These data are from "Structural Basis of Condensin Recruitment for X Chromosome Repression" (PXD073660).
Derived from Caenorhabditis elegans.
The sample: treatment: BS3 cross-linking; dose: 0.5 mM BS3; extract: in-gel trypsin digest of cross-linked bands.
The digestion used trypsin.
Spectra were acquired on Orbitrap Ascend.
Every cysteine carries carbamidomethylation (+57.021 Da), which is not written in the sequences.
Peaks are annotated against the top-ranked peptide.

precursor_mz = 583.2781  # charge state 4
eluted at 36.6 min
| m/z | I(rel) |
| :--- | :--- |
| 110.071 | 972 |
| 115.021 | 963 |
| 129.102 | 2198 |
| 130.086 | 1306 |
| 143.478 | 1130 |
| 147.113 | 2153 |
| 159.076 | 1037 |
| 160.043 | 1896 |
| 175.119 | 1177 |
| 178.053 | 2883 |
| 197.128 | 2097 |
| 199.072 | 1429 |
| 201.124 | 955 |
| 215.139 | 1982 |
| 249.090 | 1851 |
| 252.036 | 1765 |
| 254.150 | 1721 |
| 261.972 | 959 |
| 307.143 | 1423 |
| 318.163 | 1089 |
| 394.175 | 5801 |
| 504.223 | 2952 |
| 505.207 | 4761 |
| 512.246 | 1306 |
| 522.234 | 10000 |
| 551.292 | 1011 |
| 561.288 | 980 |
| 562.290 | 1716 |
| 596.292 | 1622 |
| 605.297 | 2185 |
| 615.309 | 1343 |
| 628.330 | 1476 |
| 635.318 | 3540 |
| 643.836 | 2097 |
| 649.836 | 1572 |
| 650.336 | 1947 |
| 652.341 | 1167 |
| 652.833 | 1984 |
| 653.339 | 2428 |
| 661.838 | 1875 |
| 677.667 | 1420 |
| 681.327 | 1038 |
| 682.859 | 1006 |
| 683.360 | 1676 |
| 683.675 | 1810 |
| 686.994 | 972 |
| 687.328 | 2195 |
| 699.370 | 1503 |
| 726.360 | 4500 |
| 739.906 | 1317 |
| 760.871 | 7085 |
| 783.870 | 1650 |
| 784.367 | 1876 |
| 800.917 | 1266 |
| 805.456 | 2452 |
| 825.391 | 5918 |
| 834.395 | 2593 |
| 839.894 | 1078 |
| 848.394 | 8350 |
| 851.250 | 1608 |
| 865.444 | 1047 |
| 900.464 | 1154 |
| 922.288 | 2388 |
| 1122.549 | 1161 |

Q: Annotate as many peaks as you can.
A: 147.113 is y1 +K | 307.143 is y2 +C | 394.175 is y3 +S | 522.234 is y4 +Q | 635.318 is y5 +I | 318.163 is y5^2 | 159.076 is b2 +GT | 512.246 is b10^2 | 1122.549 is b11 +V | 605.297 is b12^2 +S | 661.838 is b13^2 +I | 726.360 is b14^2 +E | 783.870 is b15^2 +S[Formyl] | 848.394 is b16^2 +E | 129.102 is y1-H2O | 130.086 is y1-NH3 | 504.223 is y4-H2O | 505.207 is y4-NH3 | 254.150 is b3-H2O | 596.292 is b12-H2O^2 | 652.833 is b13-H2O^2 | 197.128 is int(TI-H2O) | 201.124 is int(SI) | 215.139 is int(TI) | 110.071 is immonium H | 653.339 is b13-H2O^2+i | 784.367 is b15^2+i

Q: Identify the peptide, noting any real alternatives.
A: GTIANDKGEHVSIES[Formyl]EIQSCK 90%

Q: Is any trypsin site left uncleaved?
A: After K7; 1 in total.